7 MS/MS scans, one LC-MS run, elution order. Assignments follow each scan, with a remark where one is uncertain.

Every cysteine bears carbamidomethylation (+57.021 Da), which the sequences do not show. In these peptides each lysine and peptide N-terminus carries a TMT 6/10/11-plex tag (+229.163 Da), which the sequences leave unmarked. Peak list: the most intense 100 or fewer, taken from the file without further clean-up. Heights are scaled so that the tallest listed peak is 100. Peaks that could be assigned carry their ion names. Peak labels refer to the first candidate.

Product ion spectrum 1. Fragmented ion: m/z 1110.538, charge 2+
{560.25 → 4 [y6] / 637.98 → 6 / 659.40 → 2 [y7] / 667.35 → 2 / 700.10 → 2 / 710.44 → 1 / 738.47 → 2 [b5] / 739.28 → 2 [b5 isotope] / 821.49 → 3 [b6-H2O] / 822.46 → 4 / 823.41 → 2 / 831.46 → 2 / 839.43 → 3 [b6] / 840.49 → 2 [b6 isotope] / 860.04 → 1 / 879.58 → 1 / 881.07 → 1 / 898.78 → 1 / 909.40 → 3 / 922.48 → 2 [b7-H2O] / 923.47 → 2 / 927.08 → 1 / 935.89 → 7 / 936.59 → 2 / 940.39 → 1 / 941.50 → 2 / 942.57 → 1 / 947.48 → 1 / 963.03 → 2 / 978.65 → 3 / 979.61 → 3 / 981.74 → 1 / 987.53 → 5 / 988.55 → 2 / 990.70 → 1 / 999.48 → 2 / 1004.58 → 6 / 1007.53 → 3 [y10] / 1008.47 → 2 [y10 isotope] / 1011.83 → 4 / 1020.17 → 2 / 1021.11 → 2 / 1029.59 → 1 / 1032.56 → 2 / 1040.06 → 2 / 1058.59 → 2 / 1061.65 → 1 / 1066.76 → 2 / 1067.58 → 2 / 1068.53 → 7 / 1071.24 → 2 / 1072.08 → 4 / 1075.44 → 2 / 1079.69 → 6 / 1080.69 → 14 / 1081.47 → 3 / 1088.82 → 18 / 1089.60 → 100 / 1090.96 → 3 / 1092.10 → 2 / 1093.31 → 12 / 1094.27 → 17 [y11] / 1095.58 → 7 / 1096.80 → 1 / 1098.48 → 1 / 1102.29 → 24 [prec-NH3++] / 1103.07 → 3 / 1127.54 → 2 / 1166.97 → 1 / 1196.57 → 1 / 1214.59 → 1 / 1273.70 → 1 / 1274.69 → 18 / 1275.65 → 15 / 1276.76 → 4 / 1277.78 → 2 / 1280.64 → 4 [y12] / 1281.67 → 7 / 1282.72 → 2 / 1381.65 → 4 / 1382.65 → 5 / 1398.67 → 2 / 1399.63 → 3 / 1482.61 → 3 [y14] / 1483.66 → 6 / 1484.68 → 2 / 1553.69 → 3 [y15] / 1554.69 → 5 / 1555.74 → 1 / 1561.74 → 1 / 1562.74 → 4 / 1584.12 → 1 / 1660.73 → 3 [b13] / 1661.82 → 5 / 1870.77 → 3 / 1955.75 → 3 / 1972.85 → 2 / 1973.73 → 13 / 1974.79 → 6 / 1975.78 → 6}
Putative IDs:
1. NAHS[Formyl]ATTWSGQYVGGAEAR, probability 0.85
Bond coverage: 8 of 18
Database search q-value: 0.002
Organism: Streptomyces avidinii
Observed mass: 2219.061 Da

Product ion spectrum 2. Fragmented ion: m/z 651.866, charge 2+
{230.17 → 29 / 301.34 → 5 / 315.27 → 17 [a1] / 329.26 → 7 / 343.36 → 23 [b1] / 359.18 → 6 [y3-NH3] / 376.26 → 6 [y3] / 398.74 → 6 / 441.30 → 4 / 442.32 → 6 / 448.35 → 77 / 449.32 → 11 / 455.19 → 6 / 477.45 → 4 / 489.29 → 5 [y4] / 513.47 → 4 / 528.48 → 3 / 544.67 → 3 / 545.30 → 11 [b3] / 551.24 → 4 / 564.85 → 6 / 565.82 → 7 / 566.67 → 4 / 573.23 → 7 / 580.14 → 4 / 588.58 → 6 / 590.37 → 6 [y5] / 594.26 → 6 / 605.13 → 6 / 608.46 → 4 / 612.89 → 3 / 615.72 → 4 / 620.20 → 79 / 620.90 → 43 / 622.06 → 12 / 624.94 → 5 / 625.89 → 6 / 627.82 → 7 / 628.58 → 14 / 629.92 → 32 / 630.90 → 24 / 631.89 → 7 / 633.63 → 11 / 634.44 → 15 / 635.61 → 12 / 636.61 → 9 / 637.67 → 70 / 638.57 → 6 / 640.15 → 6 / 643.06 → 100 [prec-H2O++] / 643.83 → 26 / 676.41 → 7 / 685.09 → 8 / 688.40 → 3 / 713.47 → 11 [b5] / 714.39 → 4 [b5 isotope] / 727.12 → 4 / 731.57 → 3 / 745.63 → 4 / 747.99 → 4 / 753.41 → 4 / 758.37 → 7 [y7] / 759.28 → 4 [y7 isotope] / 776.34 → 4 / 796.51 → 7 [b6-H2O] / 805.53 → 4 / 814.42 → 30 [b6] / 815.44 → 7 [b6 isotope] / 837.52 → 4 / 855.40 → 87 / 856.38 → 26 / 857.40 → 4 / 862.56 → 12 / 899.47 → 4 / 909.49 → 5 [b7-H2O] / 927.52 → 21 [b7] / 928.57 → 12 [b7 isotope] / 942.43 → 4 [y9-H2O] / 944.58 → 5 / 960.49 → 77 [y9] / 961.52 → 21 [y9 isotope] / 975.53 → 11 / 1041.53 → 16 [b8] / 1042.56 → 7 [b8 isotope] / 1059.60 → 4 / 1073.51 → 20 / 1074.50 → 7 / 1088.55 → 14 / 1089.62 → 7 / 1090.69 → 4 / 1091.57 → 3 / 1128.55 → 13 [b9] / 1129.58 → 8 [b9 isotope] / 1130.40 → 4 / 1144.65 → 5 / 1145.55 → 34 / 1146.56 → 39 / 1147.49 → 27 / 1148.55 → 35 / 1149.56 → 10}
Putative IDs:
1. LSS[Formyl]PATLNSR, probability 0.65
2. LS[Formyl]SPATLNSR, probability 0.25
Same sequence; the site is what is uncertain.
Organism: Sus scrofa
Observed mass: 1301.717 Da

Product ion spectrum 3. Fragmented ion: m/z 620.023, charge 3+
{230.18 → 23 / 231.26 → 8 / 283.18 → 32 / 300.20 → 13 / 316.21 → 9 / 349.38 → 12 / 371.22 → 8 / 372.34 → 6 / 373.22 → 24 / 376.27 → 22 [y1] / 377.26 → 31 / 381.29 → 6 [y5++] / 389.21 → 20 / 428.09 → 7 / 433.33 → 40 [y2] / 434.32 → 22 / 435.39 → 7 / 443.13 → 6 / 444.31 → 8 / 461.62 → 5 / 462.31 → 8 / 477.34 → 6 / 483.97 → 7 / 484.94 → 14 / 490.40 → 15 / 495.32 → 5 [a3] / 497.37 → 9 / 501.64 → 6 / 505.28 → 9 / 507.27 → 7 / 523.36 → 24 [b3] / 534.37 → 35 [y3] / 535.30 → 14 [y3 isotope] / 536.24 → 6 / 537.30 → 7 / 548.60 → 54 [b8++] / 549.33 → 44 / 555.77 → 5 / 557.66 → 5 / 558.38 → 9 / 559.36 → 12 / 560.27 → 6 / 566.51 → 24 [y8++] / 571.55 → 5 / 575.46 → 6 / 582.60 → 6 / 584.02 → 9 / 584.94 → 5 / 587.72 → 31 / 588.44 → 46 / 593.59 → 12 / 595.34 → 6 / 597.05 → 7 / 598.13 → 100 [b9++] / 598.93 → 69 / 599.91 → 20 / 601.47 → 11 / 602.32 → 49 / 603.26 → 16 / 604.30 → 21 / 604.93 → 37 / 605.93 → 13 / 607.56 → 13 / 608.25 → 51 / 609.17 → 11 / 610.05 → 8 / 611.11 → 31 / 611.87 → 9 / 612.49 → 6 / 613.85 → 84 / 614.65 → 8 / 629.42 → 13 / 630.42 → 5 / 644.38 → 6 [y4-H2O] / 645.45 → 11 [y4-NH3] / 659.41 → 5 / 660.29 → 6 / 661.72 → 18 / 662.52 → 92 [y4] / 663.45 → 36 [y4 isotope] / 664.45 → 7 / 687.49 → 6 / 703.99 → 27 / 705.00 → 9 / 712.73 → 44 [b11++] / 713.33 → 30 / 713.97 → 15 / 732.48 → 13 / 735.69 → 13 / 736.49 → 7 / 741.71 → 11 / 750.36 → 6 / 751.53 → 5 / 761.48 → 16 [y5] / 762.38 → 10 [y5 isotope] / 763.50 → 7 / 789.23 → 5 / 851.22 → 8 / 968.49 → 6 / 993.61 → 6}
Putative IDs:
1. VHGAMELQVQTGK as its M+2 isotope, probability 0.99
Bond coverage: 7 of 12
Organism: Homo sapiens
Observed mass: 1857.047 Da (M+2 peak)

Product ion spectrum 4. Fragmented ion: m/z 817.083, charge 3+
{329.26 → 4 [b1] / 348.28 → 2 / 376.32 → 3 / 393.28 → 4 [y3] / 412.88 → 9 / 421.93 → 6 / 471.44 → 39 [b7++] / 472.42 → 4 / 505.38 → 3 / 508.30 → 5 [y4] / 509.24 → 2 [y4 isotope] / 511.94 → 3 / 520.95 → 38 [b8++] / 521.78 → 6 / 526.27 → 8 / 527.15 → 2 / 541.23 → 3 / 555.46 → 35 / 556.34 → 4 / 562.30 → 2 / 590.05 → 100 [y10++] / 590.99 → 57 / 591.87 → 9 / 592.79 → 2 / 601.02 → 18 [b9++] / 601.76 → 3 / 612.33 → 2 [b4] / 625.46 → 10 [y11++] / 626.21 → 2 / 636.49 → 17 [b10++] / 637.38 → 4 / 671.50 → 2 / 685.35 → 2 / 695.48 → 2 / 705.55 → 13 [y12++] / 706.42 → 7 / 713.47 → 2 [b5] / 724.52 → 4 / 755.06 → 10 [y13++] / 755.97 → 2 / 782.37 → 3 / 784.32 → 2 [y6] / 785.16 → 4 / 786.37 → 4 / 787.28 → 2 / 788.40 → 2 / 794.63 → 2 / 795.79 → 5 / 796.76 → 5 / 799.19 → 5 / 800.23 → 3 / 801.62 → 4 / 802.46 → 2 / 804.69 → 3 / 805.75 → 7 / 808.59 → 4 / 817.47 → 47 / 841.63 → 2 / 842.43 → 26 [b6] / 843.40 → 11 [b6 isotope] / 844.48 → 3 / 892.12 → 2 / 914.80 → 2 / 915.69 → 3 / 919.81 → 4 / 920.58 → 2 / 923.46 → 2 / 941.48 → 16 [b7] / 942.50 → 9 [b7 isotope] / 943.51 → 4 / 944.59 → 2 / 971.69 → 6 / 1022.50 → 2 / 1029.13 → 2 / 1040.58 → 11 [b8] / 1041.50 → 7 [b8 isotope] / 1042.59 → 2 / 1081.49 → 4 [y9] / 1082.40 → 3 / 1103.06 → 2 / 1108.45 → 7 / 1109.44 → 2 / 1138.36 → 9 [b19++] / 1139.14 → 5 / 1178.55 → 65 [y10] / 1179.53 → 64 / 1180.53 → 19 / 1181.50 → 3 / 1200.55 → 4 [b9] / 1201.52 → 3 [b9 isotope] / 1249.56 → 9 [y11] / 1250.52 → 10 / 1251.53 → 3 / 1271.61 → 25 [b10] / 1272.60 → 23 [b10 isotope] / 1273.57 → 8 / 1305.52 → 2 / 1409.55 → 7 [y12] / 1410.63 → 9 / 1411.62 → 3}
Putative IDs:
1. VPADTEVVCAPPT[Formyl]AYIDFAR, probability 0.85
Bond coverage: 13 of 19
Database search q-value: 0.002
Organism: Homo sapiens
Observed mass: 2448.227 Da

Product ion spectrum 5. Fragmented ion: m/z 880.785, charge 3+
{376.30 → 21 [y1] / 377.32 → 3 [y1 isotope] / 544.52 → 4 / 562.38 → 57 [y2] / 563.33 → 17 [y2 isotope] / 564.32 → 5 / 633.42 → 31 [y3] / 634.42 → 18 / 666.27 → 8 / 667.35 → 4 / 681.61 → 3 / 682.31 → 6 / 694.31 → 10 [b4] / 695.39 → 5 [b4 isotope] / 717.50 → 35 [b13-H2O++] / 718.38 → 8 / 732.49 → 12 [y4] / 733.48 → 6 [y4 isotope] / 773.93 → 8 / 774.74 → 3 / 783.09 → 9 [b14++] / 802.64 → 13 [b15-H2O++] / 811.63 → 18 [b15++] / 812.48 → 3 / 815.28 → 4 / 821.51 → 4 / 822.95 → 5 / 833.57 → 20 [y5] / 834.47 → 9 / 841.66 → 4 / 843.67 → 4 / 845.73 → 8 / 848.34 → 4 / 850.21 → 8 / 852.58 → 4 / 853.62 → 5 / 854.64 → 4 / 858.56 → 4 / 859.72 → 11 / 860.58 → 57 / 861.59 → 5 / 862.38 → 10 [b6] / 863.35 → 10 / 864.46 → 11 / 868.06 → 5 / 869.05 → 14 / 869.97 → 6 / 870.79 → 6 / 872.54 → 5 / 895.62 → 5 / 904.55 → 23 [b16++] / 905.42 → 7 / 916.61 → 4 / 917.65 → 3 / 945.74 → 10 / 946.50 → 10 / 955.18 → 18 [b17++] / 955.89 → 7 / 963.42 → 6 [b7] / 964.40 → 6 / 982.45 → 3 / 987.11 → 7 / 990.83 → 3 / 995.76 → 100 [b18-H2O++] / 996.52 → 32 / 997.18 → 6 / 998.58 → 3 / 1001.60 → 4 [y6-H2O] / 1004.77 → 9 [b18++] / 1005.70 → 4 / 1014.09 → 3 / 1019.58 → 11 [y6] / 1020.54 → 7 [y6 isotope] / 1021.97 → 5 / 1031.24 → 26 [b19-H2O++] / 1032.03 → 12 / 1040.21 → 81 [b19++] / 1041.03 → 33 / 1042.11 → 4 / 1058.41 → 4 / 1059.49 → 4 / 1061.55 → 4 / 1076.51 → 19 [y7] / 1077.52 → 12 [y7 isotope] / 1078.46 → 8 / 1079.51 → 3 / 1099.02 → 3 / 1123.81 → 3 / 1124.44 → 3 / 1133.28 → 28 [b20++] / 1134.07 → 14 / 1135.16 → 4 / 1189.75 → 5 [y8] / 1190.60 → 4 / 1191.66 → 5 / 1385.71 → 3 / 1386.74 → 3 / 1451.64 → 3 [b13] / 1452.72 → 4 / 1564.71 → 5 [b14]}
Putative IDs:
1. YDS[Formyl]APATDGSGTALGWTVAWK, probability 0.55
2. YDSAPAT[Formyl]DGSGTALGWTVAWK, probability 0.30
Same sequence; the site is what is uncertain.
Organism: Streptomyces avidinii
Observed mass: 2639.333 Da

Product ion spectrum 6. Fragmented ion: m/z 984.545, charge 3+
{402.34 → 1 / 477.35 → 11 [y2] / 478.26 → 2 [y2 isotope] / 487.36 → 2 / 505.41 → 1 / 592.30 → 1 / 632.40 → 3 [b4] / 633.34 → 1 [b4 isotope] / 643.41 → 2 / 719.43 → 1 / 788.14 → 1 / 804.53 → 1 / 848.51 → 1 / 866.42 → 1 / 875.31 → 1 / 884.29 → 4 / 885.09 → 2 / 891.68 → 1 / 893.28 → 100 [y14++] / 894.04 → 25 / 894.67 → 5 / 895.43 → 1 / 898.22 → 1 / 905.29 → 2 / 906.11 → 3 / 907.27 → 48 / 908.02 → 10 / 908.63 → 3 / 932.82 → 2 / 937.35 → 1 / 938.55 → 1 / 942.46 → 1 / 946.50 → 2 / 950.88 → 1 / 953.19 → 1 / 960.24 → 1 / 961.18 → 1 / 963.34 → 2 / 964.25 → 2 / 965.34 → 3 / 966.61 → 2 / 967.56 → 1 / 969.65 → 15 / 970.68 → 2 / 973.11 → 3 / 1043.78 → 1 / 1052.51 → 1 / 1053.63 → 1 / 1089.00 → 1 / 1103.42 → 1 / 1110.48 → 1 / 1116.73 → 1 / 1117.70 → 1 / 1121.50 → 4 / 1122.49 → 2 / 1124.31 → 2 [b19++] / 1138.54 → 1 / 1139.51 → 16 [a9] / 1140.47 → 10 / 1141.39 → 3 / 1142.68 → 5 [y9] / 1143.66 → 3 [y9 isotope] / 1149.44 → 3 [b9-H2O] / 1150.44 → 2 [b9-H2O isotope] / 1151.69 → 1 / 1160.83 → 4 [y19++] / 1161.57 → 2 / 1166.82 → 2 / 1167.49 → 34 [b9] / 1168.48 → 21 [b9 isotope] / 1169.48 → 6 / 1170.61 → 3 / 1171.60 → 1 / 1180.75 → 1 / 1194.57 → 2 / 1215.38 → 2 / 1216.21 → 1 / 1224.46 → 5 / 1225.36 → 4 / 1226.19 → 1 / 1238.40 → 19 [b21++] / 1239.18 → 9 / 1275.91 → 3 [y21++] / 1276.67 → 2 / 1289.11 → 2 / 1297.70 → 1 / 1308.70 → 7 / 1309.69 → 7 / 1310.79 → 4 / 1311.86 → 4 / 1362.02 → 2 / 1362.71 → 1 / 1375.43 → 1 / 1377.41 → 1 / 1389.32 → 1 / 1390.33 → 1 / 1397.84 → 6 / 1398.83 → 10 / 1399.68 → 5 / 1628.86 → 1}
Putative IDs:
1. TATESFAS[Formyl]DPILYRPVAVALDTK, probability 0.80
2. TATES[Formyl]FASDPILYRPVAVALDTK, probability 0.05
Same sequence; the site is what is uncertain.
Organism: Homo sapiens
Observed mass: 2950.613 Da

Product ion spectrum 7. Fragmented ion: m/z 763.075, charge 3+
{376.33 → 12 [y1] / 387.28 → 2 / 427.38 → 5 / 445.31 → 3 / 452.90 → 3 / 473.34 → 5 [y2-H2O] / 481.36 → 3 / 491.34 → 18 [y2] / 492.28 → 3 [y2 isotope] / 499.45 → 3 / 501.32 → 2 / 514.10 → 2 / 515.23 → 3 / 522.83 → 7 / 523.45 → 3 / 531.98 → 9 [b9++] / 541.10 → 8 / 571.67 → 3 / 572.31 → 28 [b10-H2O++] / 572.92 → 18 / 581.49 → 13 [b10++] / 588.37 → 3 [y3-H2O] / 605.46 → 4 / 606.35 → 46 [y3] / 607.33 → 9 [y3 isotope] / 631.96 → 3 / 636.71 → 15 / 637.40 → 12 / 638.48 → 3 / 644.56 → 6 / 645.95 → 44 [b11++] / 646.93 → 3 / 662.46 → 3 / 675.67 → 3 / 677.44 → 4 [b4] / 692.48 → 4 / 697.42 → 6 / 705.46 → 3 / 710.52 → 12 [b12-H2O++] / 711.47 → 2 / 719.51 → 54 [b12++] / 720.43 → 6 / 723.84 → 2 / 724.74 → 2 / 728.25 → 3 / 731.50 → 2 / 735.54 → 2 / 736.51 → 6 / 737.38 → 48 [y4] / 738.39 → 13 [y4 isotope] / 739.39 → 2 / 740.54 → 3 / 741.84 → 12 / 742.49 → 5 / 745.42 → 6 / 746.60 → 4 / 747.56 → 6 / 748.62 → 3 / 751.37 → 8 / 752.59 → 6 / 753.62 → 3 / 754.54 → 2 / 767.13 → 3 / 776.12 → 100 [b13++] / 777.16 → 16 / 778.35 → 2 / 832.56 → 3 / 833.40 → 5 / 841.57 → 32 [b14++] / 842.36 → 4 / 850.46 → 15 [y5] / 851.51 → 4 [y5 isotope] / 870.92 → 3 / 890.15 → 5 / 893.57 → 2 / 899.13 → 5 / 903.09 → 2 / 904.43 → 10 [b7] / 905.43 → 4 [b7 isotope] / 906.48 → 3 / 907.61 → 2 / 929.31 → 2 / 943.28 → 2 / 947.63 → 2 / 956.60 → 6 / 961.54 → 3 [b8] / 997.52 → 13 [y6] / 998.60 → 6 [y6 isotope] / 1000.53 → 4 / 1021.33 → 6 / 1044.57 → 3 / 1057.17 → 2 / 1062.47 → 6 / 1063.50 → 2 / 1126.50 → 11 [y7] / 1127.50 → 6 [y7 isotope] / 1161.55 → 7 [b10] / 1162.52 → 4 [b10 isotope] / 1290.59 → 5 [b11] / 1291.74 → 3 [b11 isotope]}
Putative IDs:
1. AVNYVGAGTVEFIMDS[Formyl]K, probability 0.90
Bond coverage: 11 of 16
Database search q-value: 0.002
Organism: Homo sapiens
Observed mass: 2286.203 Da

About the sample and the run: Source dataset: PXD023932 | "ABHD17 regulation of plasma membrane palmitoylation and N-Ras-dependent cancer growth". Organism(s): Homo sapiens. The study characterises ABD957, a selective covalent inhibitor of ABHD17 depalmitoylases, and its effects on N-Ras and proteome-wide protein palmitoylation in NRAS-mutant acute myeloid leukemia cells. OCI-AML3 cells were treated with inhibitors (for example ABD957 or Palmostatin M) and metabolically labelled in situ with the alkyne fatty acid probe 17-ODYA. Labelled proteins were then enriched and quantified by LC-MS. The protein sample was treated with trypsin for digestion. The technique used to fragment the peptides was CID. Fragments were measured at unit resolution, so match them within 0.5 m/z.